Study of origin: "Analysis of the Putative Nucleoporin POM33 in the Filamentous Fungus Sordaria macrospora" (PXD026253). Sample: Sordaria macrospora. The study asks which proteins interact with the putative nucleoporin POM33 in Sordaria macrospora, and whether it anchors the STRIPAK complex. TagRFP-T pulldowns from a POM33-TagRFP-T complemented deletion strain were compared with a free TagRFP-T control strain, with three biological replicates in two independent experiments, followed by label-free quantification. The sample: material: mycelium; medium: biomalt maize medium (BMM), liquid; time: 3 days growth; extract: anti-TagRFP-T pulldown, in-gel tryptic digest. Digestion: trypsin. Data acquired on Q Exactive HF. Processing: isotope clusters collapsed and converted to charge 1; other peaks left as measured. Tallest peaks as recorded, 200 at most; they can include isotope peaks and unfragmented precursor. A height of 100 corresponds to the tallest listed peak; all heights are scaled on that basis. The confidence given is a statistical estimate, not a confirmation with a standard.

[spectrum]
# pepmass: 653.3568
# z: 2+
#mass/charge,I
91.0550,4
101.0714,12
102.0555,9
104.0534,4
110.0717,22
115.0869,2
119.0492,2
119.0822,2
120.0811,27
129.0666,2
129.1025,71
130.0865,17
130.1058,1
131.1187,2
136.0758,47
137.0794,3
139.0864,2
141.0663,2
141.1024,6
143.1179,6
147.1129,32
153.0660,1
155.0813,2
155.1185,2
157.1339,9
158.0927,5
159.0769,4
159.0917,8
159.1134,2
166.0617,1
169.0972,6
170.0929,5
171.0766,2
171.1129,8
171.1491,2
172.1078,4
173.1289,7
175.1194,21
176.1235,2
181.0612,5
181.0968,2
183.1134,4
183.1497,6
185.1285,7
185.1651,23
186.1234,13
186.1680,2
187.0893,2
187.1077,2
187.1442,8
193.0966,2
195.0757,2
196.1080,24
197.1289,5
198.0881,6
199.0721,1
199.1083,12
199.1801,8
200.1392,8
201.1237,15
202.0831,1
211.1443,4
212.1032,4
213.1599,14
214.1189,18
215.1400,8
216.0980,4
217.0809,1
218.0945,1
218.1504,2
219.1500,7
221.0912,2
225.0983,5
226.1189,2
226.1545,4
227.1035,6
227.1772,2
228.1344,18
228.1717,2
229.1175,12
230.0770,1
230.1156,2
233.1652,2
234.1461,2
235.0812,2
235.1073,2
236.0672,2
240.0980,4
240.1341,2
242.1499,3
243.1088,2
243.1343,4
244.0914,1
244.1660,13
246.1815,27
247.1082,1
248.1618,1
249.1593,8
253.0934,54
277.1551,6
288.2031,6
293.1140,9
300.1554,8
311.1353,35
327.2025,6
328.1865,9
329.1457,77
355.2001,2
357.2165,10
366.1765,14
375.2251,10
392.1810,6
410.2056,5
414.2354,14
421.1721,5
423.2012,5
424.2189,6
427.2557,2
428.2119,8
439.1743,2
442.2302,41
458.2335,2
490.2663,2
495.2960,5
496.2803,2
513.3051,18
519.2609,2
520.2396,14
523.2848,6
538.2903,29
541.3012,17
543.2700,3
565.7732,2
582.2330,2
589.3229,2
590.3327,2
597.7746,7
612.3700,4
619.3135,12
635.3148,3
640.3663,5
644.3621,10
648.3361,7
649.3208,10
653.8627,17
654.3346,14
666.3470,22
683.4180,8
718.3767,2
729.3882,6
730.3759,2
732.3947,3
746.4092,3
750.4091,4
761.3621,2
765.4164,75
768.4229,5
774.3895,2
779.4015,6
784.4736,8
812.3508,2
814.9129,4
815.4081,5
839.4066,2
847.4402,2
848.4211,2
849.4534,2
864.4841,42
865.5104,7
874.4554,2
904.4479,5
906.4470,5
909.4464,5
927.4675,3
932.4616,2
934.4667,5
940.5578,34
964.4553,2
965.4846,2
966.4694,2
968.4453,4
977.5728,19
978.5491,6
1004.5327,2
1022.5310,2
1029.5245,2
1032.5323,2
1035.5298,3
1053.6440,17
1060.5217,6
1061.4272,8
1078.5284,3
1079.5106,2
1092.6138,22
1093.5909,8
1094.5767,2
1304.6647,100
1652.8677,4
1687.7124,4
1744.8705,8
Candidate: [Formyl]-GKDLVVQYEVK, strong, 85%
Modified residues: formylation on the N-terminus
Theoretical neutral mass: 1304.6976 Da
Precursor error: +1.1 ppm
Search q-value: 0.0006
Species: Sordaria macrospora
Stretches of unproven order: G1-K2
Matched peaks:
immonium Q: 101.0714
immonium E: 102.0555
y1-H2O: 129.1025
y1-NH3: 130.0865
y1-H2O M+1: 130.1058
immonium Y: 136.0758
immonium Y M+1: 137.0794
y1: 147.1129
int LV-CO: 185.1651
a2: 186.1234
int LV-CO M+1: 186.1680
b2-H2O: 196.1080
int VQ-CO: 200.1392
int DL-CO: 201.1237
int LV: 213.1599
b2: 214.1189
int VQ: 228.1344
y2-H2O: 228.1717
int DL: 229.1175
y2: 246.1815
int YE: 293.1140
b3-H2O: 311.1353
int VVQ: 327.2025
int DLV: 328.1865
b3: 329.1457
y3-H2O: 357.2165
y3: 375.2251
int YEV: 392.1810
a4: 414.2354
int QYE: 421.1721
b4-H2O: 424.2189
int DLVV: 427.2557
b4: 442.2302
int VVQY: 490.2663
a5: 513.3051
int VQYE: 520.2396
b5-H2O: 523.2848
y4: 538.2903
b5: 541.3012
a6: 612.3700
b6: 640.3663
y5-H2O: 648.3361
y5-NH3: 649.3208
y5: 666.3470
b7-H2O: 750.4091
y6: 765.4164
b7: 768.4229
y7: 864.4841
y8: 977.5728
a9: 1032.5323
b9: 1060.5217